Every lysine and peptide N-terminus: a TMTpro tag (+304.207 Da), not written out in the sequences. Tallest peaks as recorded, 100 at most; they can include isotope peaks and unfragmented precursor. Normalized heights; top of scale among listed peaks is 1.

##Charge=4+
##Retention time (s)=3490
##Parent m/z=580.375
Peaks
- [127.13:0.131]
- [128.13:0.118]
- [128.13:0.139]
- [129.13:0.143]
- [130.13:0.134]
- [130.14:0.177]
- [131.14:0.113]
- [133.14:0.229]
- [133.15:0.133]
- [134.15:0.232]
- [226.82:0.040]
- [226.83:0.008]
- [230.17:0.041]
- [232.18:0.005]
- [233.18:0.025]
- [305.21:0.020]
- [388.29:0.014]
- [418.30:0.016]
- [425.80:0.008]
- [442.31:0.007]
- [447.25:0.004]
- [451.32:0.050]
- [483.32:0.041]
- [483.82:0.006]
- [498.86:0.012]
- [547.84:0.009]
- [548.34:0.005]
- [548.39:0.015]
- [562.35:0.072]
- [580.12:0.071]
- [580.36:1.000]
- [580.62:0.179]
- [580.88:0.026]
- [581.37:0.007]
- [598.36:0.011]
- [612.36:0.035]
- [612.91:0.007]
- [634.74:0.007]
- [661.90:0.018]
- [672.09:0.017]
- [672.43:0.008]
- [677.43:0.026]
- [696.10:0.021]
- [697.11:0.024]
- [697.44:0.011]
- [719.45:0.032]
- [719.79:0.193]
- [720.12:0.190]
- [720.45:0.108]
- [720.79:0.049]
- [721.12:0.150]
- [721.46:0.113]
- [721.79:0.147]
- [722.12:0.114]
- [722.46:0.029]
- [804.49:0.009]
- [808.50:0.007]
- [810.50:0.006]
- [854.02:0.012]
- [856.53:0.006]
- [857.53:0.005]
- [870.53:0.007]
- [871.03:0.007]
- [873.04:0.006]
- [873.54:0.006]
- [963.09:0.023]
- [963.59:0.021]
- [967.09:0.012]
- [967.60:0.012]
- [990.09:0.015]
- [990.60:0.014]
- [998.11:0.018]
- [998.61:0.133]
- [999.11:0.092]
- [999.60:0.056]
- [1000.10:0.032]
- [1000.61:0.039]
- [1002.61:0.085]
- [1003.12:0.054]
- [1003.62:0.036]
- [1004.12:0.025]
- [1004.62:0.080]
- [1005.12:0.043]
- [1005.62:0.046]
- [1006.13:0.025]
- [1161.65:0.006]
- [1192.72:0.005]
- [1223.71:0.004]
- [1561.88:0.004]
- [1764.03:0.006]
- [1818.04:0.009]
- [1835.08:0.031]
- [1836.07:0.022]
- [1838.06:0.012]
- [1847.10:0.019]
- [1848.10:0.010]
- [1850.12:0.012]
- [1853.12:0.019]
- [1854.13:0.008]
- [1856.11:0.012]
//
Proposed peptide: LKDEEVLKK, 90%; LKDEEVIKK, 5%
These differ only by I and L, which have the same mass.
PTMs: only the fixed ones; From protein: Alpha-beta hydrolase superfamily protein (Bd0201, Q6MR93); Position in protein: 130-138; Species: Bdellovibrio bacteriovorus; Precursor neutral mass: 2317.471 Da; Residues whose order the peaks leave open: none
Annotation for the leading candidate: y1 at 451.32; y2++ at 442.31; y3++ at 498.86; y4++ at 548.39; y5++ at 612.91; y6++ at 677.43; b1 at 418.30; b2++ at 425.80; b3++ at 483.32; b4++ at 547.84; b5 at 1223.71; b5++ at 612.36; b6++ at 661.90; cleaved tag at 305.21; reporter ion at 127.13; reporter ion at 128.13; reporter ion at 128.13; reporter ion at 129.13; reporter ion at 130.13; reporter ion at 130.14; reporter ion at 131.14; reporter ion at 133.14; reporter ion at 133.15; reporter ion at 134.15; b3++ isotope at 483.82; b4++ isotope at 548.34

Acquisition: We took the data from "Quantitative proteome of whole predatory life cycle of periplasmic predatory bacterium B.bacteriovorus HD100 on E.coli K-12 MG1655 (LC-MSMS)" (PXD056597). The biological source of the sample is Bdellovibrio bacteriovorus HD100. Cleaved with trypsin. Mass spectrometer: Orbitrap Fusion Lumos.